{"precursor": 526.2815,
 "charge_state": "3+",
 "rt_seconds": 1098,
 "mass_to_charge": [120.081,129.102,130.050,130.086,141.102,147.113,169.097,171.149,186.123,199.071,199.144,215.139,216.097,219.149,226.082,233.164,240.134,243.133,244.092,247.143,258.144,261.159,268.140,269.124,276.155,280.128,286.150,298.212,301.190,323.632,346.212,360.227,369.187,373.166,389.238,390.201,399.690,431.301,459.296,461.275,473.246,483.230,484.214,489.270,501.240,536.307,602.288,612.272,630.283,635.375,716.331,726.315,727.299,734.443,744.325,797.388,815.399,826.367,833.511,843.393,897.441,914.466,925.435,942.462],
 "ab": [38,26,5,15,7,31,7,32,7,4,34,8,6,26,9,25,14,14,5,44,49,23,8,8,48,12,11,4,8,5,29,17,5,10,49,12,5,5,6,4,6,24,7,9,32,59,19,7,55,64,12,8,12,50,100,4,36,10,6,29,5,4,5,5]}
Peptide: ERTNENVVVFLEK
Conf.: high, 99%
Mods: none | Chemical formula: C69H113N19O23 | Share of listed intensity explained: 92% | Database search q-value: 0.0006 | Neutral mass: 1575.823 Da
Labelled peaks: 120.081: imm F, 129.102: y1-H2O, 130.086: y1-NH3, 147.113: y1, 171.149: int VV-CO, 199.144: int VV, 215.139: int LE-CO, 216.097: int TN, 219.149: int VF-CO, 226.082: int NE-H2O, 233.164: int FL-CO, 243.133: int LE, 244.092: int NE, 247.143: int VF, 258.144: y2-H2O, 261.159: int FL, 268.140: b2-H2O, 269.124: b2-NH3, 276.155: y2, 286.150: b2, 298.212: int VVV, 346.212: int VVF, 360.227: int VFL, 369.187: b3-H2O, 389.238: y3, 390.201: int FLE, 459.296: int VVFL, 473.246: a4, 483.230: b4-H2O, 484.214: b4-NH3, 489.270: int VFLE, 501.240: b4, 536.307: y4, 602.288: a5, 612.272: b5-H2O, 630.283: b5, 635.375: y5, 716.331: a6, 726.315: b6-H2O, 727.299: b6-NH3, 734.443: y6, 744.325: b6, 815.399: a7, 826.367: b7-NH3, 833.511: y7, 843.393: b7, 914.466: a8, 925.435: b8-NH3, 942.462: b8

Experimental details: Species in the dataset: Candidatus Kuenenia stuttgartensis and Candidatus Brocadia sapporoensis. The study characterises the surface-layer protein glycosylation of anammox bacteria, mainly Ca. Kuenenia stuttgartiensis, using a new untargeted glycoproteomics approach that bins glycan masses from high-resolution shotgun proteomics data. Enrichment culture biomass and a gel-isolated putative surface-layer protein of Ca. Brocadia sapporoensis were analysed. Sample conditions: material: enrichment culture biomass. Protease for the digest: trypsin. Instrument = Q Exactive; fragmentation = HCD.